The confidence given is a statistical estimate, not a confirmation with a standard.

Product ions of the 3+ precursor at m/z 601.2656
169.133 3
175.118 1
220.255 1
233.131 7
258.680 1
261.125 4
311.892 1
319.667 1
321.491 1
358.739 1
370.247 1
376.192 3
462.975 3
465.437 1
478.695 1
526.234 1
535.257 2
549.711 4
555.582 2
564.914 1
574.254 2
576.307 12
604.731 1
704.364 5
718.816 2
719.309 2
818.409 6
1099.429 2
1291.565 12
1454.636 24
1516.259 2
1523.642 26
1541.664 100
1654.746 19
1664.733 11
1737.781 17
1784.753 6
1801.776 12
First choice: M[Oxidation]LSYAENHNQSISGGR + a sodium ion in place of a proton (+21.982 Da) (site open)
Chance of being right: 90%
Observed mass: 1800.775 Da
Annotation: y1+ = 175.118 | y4+ = 376.192 | y6+ = 576.307 | y7+ = 704.364 | y8+ = 818.409 | y10++ = 535.257 | y12+ = 1291.565 | y13+ = 1454.636 | y14+ = 1541.664 | y15+ = 1654.746 | b2+ = 261.125 | b9++ = 549.711 | y13-H2O++ = 718.816 | y13-NH3++ = 719.309 | y14-H2O+ = 1523.642 | a2+ = 233.131 | prec+ = 1801.776

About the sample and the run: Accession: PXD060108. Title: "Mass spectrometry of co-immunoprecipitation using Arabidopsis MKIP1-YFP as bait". This sample is of Arabidopsis thaliana origin. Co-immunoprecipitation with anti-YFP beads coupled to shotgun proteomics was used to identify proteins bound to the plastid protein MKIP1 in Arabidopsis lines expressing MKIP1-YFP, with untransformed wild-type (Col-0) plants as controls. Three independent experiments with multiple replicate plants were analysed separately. Digest: trypsin. The mass spectrometer was Q Exactive. Peaks come from MaxQuant's processed lists, in which most multiply charged fragments are given as 1+.